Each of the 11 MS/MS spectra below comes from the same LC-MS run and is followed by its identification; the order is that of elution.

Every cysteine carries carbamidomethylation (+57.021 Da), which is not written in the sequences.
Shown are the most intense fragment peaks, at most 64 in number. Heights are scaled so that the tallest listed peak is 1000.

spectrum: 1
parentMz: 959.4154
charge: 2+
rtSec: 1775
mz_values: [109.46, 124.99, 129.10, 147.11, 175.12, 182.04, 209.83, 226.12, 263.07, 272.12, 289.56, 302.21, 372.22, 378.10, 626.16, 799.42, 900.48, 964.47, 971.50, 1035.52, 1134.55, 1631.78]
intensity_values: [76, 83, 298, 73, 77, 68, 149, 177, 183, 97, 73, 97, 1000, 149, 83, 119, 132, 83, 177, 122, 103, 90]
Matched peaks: 147.11 [y(1) +K] | 372.22 [y(3) +PQ] | 964.47 [y(9)] | 1035.52 [y(10) +A] | 272.12 [b(3) +GVD] | 799.42 [y(8)-CH4SO] | 900.48 [y(9)-CH4SO] | 129.10 [a(2)] | 226.12 [int. PQ] | 263.07 [int. DM(ox)] | 378.10 [int. DM(ox)D]
Best candidate: GVDM(ox)DDAYATGSSLM(ox)PQK
Assignment confidence: 90%
Protein match: Argininosuccinate lyase (PHATRDRAFT_34526, B7FV31)
Position in protein: 248-265
Taxon: Phaeodactylum tricornutum

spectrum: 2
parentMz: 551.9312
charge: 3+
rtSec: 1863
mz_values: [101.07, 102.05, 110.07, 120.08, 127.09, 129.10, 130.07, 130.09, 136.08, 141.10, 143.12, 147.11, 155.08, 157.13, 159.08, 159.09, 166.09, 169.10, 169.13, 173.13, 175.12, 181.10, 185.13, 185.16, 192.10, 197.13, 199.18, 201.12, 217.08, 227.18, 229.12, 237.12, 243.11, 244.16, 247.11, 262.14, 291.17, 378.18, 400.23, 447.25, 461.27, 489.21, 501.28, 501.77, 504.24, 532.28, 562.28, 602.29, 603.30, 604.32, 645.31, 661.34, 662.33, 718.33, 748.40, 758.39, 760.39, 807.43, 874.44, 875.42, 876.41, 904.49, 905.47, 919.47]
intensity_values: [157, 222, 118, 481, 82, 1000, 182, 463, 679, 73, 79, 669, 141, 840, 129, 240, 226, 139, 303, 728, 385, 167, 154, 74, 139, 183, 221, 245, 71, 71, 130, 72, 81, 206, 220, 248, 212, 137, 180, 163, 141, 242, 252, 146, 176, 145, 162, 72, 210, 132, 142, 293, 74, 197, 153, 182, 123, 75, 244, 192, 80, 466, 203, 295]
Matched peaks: 147.11 [y(1) +K] | 291.17 [y(3) +GS] | 447.25 [y(5) +GV] | 562.28 [y(6) +D] | 247.11 [b(2) +VM(ox)] | 489.21 [b(4) +NQ] | 602.29 [b(5) +L] | 129.10 [y(1)-H2O] | 130.09 [y(1)-NH3] | 645.31 [y(7)-CH4SO] | 101.07 [imm. Q] | 102.05 [imm. E]
Best candidate: VM(ox)NQLLTEM(ox)DGVGSK
Assignment confidence: 90%
Protein match: Cell division cycle protein 48 (hCdc48, B5Y3R0)
Position in protein: 597-611
Taxon: Phaeodactylum tricornutum

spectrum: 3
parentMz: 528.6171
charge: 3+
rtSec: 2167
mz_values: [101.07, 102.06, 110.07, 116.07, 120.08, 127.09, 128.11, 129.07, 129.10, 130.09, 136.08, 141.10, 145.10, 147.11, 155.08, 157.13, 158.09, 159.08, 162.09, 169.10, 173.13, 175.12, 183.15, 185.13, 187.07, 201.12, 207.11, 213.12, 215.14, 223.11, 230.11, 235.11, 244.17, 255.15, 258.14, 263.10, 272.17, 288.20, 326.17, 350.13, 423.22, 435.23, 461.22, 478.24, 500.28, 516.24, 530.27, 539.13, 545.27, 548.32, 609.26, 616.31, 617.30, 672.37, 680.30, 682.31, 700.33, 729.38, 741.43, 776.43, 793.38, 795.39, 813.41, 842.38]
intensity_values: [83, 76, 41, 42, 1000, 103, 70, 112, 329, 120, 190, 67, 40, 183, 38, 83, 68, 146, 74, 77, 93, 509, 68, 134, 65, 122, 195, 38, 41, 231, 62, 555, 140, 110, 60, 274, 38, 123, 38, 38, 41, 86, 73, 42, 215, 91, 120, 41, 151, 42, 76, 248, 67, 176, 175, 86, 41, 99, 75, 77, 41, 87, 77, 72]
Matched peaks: 175.12 [y(1) +R] | 500.28 [y(4) +PLD] | 672.37 [y(6) +TA] | 700.33 [b(6)] | 813.41 [b(7) +L] | 158.09 [y(1)-NH3] | 682.31 [b(6)-H2O] | 795.39 [b(7)-H2O] | 102.06 [a(1)]
Best candidate: ETSRPELVTAPLDR
Assignment confidence: 90%
Protein match: Branched-chain-amino-acid aminotransferase (PHATRDRAFT_43697, B7FT57)
Position in protein: 237-250
Taxon: Phaeodactylum tricornutum

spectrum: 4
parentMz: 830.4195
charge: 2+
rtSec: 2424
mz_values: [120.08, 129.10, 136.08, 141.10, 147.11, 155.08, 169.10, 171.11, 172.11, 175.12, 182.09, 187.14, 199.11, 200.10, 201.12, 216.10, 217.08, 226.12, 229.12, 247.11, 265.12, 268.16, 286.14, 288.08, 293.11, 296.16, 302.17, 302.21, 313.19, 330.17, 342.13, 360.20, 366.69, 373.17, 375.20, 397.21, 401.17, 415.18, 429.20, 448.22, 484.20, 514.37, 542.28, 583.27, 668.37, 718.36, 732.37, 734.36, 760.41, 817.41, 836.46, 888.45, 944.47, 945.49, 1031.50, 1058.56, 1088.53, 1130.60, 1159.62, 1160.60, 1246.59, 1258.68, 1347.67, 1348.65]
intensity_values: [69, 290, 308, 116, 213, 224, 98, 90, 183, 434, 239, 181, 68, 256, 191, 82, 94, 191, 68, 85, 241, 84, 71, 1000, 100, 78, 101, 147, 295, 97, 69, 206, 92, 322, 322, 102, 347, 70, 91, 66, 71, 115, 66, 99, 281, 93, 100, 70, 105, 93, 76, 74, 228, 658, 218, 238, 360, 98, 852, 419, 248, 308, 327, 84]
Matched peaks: 175.12 [y(1) +R] | 375.20 [y(3) +AE] | 944.47 [y(10)] | 1031.50 [y(11) +S] | 1088.53 [y(12) +G] | 1246.59 [y(14) +SA] | 1347.67 [y(15) +T] | 200.10 [b(2) +QA] | 313.19 [b(3) +I] | 182.09 [b(2)-H2O] | 296.16 [b(3)-NH3] | 397.21 [b(4)-NH3] | 172.11 [a(2)] | 216.10 [int. SAG] | 302.17 [int. ITS] | 429.20 [int. LDAE]
Best candidate: QAITSAGSGAAAALDAER
Assignment confidence: 90%
Protein match: Thioredoxin domain-containing protein (PHATRDRAFT_56519, B7G445)
Position in protein: 628-645
Taxon: Phaeodactylum tricornutum

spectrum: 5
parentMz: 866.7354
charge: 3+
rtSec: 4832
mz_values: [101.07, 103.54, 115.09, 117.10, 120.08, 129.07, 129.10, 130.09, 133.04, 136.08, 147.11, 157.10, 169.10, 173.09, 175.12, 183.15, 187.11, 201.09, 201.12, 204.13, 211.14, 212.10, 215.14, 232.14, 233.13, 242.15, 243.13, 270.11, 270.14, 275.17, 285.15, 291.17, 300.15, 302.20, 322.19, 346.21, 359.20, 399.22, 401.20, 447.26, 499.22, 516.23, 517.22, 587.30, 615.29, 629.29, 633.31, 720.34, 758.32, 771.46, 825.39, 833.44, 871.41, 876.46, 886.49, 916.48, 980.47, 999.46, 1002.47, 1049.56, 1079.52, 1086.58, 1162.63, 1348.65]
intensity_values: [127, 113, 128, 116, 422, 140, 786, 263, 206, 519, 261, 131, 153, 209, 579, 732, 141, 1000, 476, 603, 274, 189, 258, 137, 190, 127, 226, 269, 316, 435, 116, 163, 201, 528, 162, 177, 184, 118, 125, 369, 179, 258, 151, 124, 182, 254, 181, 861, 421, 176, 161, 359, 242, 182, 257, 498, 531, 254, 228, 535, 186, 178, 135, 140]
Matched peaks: 147.11 [y(1) +K] | 204.13 [y(2) +G] | 275.17 [y(3) +A] | 346.21 [y(4) +A] | 447.26 [y(5) +T] | 633.31 [y(7) +GE] | 720.34 [y(8) +S] | 833.44 [y(9) +L] | 980.47 [y(10) +M(ox)] | 1079.52 [y(11) +V] | 201.09 [b(2) +AE] | 300.15 [b(3) +V] | 401.20 [b(4) +T] | 516.23 [b(5) +D] | 615.29 [b(6) +V] | 129.10 [y(1)-H2O] | 130.09 [y(1)-NH3] | 187.11 [y(2)-NH3] | 1086.58 [y(12)-CH4SO] | 173.09 [a(2)] | 587.30 [a(6)]
Best candidate: AEVTDVGTAVM(ox)DGADAVM(ox)LSGETAAGK
Assignment confidence: 99%
Protein match: Pyruvate kinase (PTTT1_LOCUS19982, A0A8J9TBN6)
Position in protein: 356-382
Taxon: Phaeodactylum tricornutum

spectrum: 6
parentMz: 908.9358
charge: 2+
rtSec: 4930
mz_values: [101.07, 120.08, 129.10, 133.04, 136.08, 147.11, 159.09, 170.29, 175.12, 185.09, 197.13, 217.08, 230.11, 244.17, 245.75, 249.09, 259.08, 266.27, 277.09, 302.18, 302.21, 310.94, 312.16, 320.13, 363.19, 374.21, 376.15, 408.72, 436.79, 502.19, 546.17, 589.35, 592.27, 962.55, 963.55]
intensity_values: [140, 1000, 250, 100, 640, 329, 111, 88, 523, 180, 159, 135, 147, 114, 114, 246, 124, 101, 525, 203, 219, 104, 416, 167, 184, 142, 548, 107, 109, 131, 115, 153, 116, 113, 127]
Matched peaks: 147.11 [y(1) +K] | 363.19 [y(3) +TD] | 589.35 [y(5) +LL] | 962.55 [y(8) +PYI] | 277.09 [b(2) +M(ox)E] | 376.15 [b(3) +V] | 129.10 [y(1)-H2O] | 259.08 [b(2)-H2O] | 312.16 [b(3)-CH4SO] | 249.09 [a(2)] | 374.21 [int. PYI] | 136.08 [imm. Y] | 963.55 [y(8) iso1]
Best candidate: M(ox)EVSYDNPYILLTDK
Assignment confidence: 85%
Protein match: Chaperonin GroEL, chloroplastic (groEL, A0T0H6)
Position in protein: 210-224
Taxon: Phaeodactylum tricornutum

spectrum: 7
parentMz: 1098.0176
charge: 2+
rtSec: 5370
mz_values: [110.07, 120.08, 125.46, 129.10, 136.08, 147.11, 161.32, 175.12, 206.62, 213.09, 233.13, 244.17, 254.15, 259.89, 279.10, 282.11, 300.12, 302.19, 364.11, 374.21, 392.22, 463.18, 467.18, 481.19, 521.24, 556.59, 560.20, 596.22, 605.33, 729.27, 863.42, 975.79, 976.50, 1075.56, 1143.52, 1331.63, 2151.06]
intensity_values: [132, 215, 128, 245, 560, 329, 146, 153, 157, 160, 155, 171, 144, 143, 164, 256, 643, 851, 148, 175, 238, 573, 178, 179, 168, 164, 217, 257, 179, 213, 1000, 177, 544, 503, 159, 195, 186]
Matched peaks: 147.11 [y(1) +K] | 392.22 [y(4) +SSA] | 605.33 [y(7) +GGV] | 863.42 [y(11)] | 976.50 [y(12) +I] | 1075.56 [y(13) +V] | 481.19 [b(4)] | 596.22 [b(5) +D] | 129.10 [y(1)-H2O] | 213.09 [b(2)-H2O] | 300.12 [b(3)-H2O] | 463.18 [b(4)-H2O] | 279.10 [int. YD] | 467.18 [int. TSYD] | 120.08 [imm. F] | 136.08 [imm. Y]
Best candidate: (ac)-STSYDFDYVVIGGGSGGVSSAK
Assignment confidence: 90%
Protein match: Glutathione reductase (Gsr_1, B7G9Q1)
Position in protein: 2-23
Taxon: Phaeodactylum tricornutum

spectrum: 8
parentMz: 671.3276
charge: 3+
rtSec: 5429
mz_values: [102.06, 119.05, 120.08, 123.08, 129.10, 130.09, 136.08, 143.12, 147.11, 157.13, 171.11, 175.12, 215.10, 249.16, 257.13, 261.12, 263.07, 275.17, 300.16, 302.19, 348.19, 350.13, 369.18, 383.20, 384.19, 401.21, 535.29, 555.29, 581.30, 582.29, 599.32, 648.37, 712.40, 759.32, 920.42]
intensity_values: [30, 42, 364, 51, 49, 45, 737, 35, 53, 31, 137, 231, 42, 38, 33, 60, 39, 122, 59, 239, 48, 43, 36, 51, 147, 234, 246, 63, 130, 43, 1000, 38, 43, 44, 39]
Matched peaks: 175.12 [y(1) +R] | 401.21 [y(3) +PE] | 599.32 [y(5) +PT] | 300.16 [y(5)^2+] | 712.40 [y(6) +I] | 348.19 [b(3) +IYA] | 383.20 [y(3)-H2O] | 384.19 [y(3)-NH3] | 581.30 [y(5)-H2O] | 582.29 [y(5)-NH3] | 249.16 [a(2)] | 143.12 [int. AV-CO] | 171.11 [int. AV] | 215.10 [int. VD] | 263.07 [int. M(ox)D] | 102.06 [imm. E] | 136.08 [imm. Y]
Best candidate: IYALM(ox)DAVDEYIPTPER
Assignment confidence: 90%
Protein match: Elongation factor Tu, chloroplastic (tufA, A0T0K6)
Position in protein: 199-215
Taxon: Phaeodactylum tricornutum

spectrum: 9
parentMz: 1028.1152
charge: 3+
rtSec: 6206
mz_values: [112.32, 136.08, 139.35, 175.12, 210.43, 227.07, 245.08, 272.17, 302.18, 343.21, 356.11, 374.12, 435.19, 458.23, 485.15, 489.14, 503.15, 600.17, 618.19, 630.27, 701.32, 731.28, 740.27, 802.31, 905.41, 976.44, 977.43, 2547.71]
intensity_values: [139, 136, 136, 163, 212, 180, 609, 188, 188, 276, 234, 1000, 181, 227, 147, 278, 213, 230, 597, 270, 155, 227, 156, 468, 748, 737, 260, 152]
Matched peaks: 175.12 [y(1) +R] | 272.17 [y(2) +P] | 343.21 [y(3) +A] | 458.23 [y(4) +D] | 701.32 [y(7) +AGD] | 905.41 [y(9) +GF] | 976.44 [y(10) +A]
Best candidate: MADDEDIAALVIDNGSGMCKAGFAGDDAPR
Assignment confidence: 90%
Protein match: Actin (PTTT1_LOCUS22685, A0A8J9X3W5)
Position in protein: 1-30
Taxon: Phaeodactylum tricornutum

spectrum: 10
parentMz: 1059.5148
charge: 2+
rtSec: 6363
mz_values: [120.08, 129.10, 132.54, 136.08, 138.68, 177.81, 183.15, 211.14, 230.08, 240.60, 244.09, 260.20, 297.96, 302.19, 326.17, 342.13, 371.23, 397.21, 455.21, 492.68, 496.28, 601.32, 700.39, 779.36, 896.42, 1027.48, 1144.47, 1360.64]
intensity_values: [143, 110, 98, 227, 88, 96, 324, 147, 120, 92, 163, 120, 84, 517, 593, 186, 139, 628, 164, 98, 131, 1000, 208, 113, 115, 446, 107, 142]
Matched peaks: 260.20 [y(2) +IK] | 601.32 [y(5) +PDE] | 700.39 [y(6) +V] | 1027.48 [y(9) +PDD] | 129.10 [y(1)-H2O] | 371.23 [y(3)-H2O] | 326.17 [int. PLD] | 342.13 [int. PDE] | 397.21 [int. PLDA] | 455.21 [int. PDEI] | 120.08 [imm. F] | 136.08 [imm. Y]
Best candidate: VYPLDAVFDAPDDVPDEIK
Assignment confidence: 90%
Protein match: Enoyl-[acyl-carrier-protein] reductase (NADH) (PTTT1_LOCUS28402, A0A8J9S8F9)
Position in protein: 76-94
Taxon: Phaeodactylum tricornutum

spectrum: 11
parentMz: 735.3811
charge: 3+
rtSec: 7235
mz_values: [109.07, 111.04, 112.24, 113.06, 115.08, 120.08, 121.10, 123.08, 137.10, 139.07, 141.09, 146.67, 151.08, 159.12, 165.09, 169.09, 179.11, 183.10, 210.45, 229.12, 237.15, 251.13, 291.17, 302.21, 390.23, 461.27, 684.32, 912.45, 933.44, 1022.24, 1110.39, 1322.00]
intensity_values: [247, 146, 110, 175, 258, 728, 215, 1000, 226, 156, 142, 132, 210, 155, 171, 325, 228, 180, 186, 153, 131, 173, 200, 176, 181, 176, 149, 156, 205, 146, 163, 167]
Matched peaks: 291.17 [y(3) +GSK] | 390.23 [y(4) +V] | 461.27 [y(5) +A] | 933.44 [y(9)] | 912.45 [b(9)] | 120.08 [imm. F]
Best candidate: VADDLSPTIVFIDEIDAVGSK
Assignment confidence: 90%
Protein match: AAA+ ATPase domain-containing protein (PTTT1_LOCUS45516, A0A8J9X8Y9)
Position in protein: 117-137
Taxon: Phaeodactylum tricornutum

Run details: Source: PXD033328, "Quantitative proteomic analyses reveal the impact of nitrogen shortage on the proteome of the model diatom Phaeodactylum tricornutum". The sample originates from Phaeodactylum tricornutum. Conditions of this sample: strain: Pt1 CCMP2561; material: cells; time: 7 days. Cleavage enzyme: trypsin. Instrument and fragmentation method: Q Exactive HF, HCD.